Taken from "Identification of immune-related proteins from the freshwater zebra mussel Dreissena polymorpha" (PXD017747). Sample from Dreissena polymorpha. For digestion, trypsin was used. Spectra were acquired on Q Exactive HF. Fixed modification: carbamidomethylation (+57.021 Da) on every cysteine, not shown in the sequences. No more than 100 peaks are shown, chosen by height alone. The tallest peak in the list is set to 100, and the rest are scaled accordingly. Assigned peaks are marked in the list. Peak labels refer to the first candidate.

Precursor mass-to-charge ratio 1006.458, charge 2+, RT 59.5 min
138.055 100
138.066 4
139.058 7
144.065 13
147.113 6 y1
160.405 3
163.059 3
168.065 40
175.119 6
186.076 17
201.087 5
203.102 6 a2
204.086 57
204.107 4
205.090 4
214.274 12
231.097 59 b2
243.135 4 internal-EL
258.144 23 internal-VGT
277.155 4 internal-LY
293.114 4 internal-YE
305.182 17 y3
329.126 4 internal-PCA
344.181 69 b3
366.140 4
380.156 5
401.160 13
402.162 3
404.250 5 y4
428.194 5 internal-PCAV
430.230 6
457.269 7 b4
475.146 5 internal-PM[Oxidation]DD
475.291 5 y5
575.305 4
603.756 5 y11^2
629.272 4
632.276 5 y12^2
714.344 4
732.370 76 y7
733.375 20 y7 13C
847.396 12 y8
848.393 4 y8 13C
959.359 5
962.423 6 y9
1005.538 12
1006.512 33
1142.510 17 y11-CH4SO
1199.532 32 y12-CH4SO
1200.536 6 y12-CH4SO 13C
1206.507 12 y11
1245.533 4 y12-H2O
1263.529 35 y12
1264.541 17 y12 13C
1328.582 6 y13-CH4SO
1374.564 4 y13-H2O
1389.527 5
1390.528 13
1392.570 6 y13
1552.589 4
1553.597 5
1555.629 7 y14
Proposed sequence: TELLYEGPM[Oxidation]DDPCAVGTK, confident, 99%
Mods: oxidation on M9 | Elemental formula: C85H134N20O32S2 | Cleavages seen: 13 of 17 | From protein: Tr-type G domain-containing protein (DPMN_107685, A0A9D4K7C8) | Species: Dreissena polymorpha | Order not fixed by the main ion series: T1-E2, P8-M9, P12-C13, G16-T17